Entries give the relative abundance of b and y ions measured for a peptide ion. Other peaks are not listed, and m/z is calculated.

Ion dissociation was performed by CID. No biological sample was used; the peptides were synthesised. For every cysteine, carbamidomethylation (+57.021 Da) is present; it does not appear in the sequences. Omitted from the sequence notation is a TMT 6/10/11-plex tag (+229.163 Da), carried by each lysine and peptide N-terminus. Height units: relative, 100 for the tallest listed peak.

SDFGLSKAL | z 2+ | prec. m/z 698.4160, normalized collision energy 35
317.202 7 = b1 | 432.229 92 = b2 | 560.397 11 = y3 | 579.298 13 = b3 |
597.350 75 = b7 2+ | 632.869 96 = b8 2+ | 636.319 13 = b4 | 647.429 26 = y4 |
749.403 16 = b5 | 760.513 8 = y5 | 817.534 27 = y6 | 836.435 9 = b6 |
964.603 100 = y7 | 1079.630 14 = y8

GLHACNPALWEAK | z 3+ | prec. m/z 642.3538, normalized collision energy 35
269.171 1 = b3 2+ | 376.276 21 = y1 | 381.721 2 = y4 2+ | 384.705 2 = b5 2+ |
400.276 2 = b2 | 441.726 18 = b6 2+ | 447.313 38 = y2 | 490.253 16 = b7 2+ |
522.308 9 = y7 2+ | 525.771 66 = b8 2+ | 537.335 4 = b3 | 576.355 38 = y3 |
579.329 1 = y8 2+ | 582.313 100 = b9 2+ | 608.372 4 = b4 | 659.345 1 = y9 2+ |
675.353 29 = b10 2+ | 694.863 2 = y10 2+ | 739.874 67 = b11 2+ | 762.435 56 = y4 |
763.393 22 = y11 2+ | 768.402 3 = b5 | 775.393 31 = b12 2+ | 875.519 22 = y5 |
882.445 9 = b6 | 946.556 1 = y6 | 1043.609 3 = y7 | 1050.535 2 = b8 |
1163.619 4 = b9

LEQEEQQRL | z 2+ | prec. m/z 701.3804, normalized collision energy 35
272.664 2 = y4 2+ | 288.203 4 = y2 | 343.254 34 = b1 | 416.262 6 = y3 |
472.297 72 = b2 | 544.320 59 = y4 | 600.355 41 = b3 | 635.833 100 = b8 2+ |
673.363 55 = y5 | 729.398 86 = b4 | 802.405 14 = y6 | 858.441 95 = b5 |
930.464 41 = y7 | 986.499 41 = b6 | 1059.506 43 = y8 | 1114.558 22 = b7

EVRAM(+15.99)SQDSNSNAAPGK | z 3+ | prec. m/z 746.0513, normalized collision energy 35
265.679 7 = y3 2+ | 376.276 10 = y1 | 433.297 7 = y2 | 530.350 100 = y3 |
581.790 33 = b8 2+ | 601.387 27 = y4 | 672.424 10 = y5 | 682.327 7 = b10 2+ |
782.865 20 = b12 2+ | 786.467 27 = y6 | 818.383 43 = b13 2+ | 853.902 87 = b14 2+ |
939.470 3 = y16 2+ | 1074.574 17 = y9

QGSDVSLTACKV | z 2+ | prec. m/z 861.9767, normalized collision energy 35
358.229 13 = b1 | 415.250 8 = b2 | 475.344 10 = y2 | 502.282 7 = b3 |
504.291 2 = y7 2+ | 553.826 3 = y8 2+ | 611.339 2 = y9 2+ | 617.309 100 = b4 |
635.375 22 = y3 | 654.855 2 = y10 2+ | 683.366 2 = y11 2+ | 706.412 26 = y4 |
716.378 37 = b5 | 803.410 95 = b6 | 807.460 33 = y5 | 916.494 14 = b7 |
920.544 16 = y6 | 1007.576 40 = y7 | 1017.541 12 = b8 | 1088.578 12 = b9 |
1106.644 68 = y8 | 1221.671 7 = y9 | 1248.609 7 = b10 | 1308.703 4 = y10 |
1365.724 19 = y11

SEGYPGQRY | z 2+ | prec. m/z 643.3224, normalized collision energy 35
310.661 1 = y5 2+ | 317.202 13 = b1 | 338.182 3 = y2 | 446.245 42 = b2 |
466.241 2 = y3 | 485.225 2 = y8 2+ | 503.266 33 = b3 | 523.262 7 = y4 |
552.785 92 = b8 2+ | 620.315 64 = y5 | 666.330 100 = b4 | 763.382 4 = b5 |
783.378 7 = y6 | 820.404 13 = b6 | 840.400 49 = y7 | 948.462 22 = b7 |
969.442 15 = y8

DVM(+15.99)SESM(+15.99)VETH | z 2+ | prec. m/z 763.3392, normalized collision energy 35
257.124 42 = y2 | 345.197 23 = b1 | 386.167 19 = y3 | 444.266 12 = b2 |
485.235 15 = y4 | 591.301 23 = b3 | 632.271 8 = y5 | 678.333 15 = b4 |
719.303 35 = y6 | 807.376 54 = b5 | 894.408 27 = b6 | 935.378 12 = y8 |
1041.443 42 = b7 | 1082.413 8 = y9 | 1140.511 50 = b8 | 1181.481 8 = y10 |
1269.554 100 = b9 | 1370.602 88 = b10

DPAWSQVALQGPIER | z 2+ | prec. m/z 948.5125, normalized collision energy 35
345.197 54 = b1 | 442.250 4 = b2 | 513.287 17 = b3 | 514.298 8 = y4 |
571.320 21 = y5 | 699.378 33 = y6 | 776.418 4 = y14 2+ | 786.398 10 = b5 |
812.462 20 = y7 | 883.500 36 = y8 | 914.457 20 = b6 | 982.568 23 = y9 |
1013.525 21 = b7 | 1084.562 23 = b8 | 1110.627 12 = y10 | 1197.646 61 = b9 |
1325.705 19 = b10 | 1382.727 5 = b11 | 1383.738 19 = y12 | 1454.775 4 = y13 |
1551.828 100 = y14 | 1721.906 7 = b14

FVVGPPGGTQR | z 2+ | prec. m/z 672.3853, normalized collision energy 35
303.178 1 = y2 | 377.239 65 = b1 | 404.225 1 = y3 | 461.247 2 = y4 |
476.307 86 = b2 | 518.268 5 = y5 | 575.375 77 = b3 | 615.321 9 = y6 |
632.397 71 = b4 | 712.374 55 = y7 | 729.450 7 = b5 | 769.395 100 = y8 |
868.464 84 = y9 | 883.524 6 = b7 | 940.545 6 = b8 | 967.532 57 = y10 |
1041.593 8 = b9 | 1169.652 12 = b10

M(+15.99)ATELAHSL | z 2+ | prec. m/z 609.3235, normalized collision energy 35
356.193 14 = y3 | 427.230 4 = y4 | 500.260 100 = b7 2+ | 540.314 6 = y5 |
543.776 96 = b8 2+ | 678.333 11 = b4 | 791.417 13 = b5 | 862.454 62 = b6 |
999.513 2 = b7